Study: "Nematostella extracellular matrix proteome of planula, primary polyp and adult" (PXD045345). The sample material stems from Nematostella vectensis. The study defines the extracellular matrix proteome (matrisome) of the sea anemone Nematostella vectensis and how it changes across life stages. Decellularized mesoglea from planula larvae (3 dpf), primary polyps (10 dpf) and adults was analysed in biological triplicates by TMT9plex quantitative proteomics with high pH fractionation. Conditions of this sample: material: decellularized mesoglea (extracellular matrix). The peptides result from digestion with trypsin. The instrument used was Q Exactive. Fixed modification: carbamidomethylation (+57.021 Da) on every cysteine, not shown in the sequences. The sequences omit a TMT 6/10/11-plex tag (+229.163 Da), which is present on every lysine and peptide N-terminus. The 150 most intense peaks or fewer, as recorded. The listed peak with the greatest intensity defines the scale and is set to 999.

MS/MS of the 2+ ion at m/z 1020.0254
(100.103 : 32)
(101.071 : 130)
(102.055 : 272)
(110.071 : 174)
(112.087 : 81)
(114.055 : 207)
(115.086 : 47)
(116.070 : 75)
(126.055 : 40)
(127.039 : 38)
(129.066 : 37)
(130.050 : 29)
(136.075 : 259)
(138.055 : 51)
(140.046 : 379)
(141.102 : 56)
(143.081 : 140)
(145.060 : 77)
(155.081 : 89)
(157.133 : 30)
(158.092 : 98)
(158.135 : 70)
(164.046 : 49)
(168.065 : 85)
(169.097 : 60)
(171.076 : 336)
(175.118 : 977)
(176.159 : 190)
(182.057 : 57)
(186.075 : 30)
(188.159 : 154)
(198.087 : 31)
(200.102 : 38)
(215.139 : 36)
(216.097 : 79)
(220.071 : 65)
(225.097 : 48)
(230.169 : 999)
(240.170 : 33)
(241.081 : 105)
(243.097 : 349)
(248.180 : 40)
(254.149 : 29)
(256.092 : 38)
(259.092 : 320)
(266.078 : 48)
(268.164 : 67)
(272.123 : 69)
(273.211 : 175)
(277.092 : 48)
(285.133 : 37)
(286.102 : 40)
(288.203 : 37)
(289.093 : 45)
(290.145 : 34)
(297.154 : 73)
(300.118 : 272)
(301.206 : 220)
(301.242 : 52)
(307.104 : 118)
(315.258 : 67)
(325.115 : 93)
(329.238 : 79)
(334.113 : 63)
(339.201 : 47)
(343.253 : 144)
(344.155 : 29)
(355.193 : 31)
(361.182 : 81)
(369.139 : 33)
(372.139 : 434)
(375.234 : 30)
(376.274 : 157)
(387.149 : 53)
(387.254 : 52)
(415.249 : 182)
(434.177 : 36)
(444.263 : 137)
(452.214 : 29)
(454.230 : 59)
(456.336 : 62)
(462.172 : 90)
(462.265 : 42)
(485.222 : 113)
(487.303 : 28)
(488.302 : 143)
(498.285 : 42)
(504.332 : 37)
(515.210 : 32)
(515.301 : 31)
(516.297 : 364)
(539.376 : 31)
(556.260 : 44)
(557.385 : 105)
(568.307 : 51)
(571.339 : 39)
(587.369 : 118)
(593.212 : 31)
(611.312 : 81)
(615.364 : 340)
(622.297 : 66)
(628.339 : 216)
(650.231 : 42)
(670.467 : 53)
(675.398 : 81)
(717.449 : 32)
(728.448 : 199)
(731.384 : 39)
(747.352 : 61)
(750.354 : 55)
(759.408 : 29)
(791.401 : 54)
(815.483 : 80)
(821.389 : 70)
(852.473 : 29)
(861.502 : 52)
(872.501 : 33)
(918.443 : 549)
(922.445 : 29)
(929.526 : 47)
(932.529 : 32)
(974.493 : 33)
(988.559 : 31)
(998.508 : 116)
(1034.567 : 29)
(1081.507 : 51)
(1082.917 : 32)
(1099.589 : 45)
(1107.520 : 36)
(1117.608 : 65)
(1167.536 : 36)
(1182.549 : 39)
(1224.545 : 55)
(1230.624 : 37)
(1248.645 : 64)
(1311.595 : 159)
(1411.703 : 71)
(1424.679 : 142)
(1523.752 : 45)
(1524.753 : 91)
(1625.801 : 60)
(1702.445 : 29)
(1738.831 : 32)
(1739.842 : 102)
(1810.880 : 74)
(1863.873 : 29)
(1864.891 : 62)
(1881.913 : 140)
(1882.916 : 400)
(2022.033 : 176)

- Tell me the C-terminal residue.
  Arginine (R)

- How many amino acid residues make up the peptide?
  18 residues long.

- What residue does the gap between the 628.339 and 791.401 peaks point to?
  The gap amounts to 163.062; the matching residue is tyrosine (Y) at residue mass 163.063.

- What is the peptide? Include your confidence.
  ANTVLSGGSTMYPGIADR, almost certain

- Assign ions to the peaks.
  - 112.087: R-NH3 immonium
- 136.075: Y immonium
- 158.092: y1-NH3
- 175.118: y1
- 230.169: intact tag
- 268.164: int PGI
- 273.211: a1
- 290.145: y2
- 301.206: b1
- 339.201: int PGIA
- 344.155: y3-NH3
- 361.182: y3
- 387.254: a2
- 415.249: b2
- 454.230: int PGIAD
- 488.302: a3
- 498.285: b3-H2O
- 516.297: b3
- 587.369: a4
- 611.312: y6-NH3
- 615.364: b4
- 628.339: y6
- 728.448: b5
- 791.401: y7
- 815.483: b6
- 872.501: b7
- 922.445: y8
- 929.526: b8
- 1099.589: b10-H2O
- 1117.608: b10
- 1167.536: y11
- 1230.624: b11-H2O
- 1248.645: b11
- 1311.595: y13
- 1411.703: b12
- 1424.679: y14
- 1523.752: y15
- 1738.831: y17

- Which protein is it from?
  Uncharacterized protein (NEMVEDRAFT_v1g188243, A7SCN8), residues 296 to 313 (shared; other genes: 3).

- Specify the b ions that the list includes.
  b1, b2, b3, b4, b5, b6, b7, b8, b10, b11 and b12.

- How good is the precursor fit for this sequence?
  Theoretical m/z = 1020.0251, thus error = +0.3 ppm.